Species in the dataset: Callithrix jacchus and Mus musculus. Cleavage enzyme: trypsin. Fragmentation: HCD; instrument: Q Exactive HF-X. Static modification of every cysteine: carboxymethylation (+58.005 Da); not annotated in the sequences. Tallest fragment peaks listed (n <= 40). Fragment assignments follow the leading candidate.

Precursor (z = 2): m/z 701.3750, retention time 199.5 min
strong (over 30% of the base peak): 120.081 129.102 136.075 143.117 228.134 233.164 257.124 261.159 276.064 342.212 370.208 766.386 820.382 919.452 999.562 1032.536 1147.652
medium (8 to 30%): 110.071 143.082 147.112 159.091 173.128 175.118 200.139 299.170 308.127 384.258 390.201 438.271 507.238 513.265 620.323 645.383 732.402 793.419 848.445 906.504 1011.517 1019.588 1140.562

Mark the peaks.
y1 at 147.112, y2 at 308.127, y7 at 820.382, y8 at 919.452, y9 at 1032.536, b2 at 143.082, b3 at 257.124, b4 at 370.208, y1-H2O at 129.102, a4 at 342.212, internal-ANI at 299.170

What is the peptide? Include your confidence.
AANILVGENLVCK, 99%